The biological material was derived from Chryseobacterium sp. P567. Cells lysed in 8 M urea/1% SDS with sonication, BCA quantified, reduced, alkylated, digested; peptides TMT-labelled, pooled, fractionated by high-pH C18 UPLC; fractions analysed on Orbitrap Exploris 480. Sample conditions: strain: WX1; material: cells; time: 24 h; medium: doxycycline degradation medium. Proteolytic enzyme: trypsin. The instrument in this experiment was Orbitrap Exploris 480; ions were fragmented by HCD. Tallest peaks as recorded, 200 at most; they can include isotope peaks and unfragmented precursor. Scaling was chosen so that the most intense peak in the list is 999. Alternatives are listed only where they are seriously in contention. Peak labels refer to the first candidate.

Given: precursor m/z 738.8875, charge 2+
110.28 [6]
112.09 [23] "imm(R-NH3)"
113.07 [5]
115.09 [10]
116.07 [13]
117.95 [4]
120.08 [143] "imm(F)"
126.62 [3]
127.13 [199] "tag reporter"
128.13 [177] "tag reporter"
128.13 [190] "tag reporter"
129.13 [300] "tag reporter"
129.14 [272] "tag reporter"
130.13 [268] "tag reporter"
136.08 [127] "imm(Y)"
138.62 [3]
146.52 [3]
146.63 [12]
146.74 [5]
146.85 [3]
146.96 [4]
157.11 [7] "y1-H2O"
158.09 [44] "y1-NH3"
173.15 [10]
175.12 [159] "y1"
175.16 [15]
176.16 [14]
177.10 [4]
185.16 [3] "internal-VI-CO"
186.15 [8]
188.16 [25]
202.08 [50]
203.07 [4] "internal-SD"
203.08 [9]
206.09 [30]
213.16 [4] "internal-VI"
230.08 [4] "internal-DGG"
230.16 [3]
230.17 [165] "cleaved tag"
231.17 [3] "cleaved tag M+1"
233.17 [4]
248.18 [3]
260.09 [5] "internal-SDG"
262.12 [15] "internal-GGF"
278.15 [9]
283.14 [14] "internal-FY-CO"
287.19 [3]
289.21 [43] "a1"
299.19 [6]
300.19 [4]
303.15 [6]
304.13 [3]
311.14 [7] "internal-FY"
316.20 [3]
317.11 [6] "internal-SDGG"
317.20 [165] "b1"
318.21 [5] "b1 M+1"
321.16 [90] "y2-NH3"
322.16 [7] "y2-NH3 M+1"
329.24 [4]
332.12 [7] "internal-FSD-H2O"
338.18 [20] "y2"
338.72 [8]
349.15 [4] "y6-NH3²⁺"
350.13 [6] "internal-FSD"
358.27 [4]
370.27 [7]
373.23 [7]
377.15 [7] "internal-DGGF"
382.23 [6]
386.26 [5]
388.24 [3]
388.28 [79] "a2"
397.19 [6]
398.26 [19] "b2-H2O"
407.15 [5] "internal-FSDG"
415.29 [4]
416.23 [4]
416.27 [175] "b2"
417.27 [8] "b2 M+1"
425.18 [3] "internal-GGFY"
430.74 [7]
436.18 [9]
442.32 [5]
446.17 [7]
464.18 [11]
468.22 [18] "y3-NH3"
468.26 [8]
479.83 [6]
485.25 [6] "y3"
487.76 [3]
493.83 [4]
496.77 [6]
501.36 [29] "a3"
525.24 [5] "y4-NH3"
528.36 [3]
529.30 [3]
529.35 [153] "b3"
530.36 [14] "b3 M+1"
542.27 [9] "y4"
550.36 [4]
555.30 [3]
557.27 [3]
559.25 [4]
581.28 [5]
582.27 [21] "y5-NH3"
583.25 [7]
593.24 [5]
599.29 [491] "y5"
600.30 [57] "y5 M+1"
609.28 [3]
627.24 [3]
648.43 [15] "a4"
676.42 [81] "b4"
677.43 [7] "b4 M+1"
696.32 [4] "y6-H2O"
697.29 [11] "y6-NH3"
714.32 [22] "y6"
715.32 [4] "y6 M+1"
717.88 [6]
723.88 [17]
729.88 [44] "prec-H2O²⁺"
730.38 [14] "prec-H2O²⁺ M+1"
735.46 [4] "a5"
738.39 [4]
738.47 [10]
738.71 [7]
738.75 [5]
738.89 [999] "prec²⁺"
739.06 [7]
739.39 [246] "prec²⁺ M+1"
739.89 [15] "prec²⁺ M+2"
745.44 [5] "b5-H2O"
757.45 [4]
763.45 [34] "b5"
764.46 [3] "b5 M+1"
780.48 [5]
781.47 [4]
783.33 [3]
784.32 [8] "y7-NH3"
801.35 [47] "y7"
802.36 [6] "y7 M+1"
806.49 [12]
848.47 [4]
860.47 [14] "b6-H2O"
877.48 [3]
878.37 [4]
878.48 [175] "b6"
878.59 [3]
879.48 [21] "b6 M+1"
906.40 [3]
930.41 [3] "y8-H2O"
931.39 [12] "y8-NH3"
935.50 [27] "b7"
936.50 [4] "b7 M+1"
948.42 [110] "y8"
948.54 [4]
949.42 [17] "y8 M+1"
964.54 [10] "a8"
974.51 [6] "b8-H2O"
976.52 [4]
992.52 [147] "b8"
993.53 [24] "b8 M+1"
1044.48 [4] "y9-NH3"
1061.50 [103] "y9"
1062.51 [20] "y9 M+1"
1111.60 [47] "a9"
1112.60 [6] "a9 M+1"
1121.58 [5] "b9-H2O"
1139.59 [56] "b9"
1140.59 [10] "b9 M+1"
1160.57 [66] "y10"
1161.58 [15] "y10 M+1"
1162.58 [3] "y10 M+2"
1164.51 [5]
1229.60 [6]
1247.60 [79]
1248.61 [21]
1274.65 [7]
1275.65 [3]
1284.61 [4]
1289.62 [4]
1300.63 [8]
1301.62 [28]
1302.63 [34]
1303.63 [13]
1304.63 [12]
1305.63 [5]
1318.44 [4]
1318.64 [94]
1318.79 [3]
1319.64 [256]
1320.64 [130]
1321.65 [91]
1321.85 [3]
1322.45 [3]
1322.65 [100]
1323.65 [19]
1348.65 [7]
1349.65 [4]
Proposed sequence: (tmt)-SVIFSDGGFYR (0.99)
PTMs: a TMT 6/10/11-plex tag on the N-terminus
Elemental formula: C66[13C]4H102N15[15N]O19
Monoisotopic mass: 1475.7612 Da
Explained intensity: 80%
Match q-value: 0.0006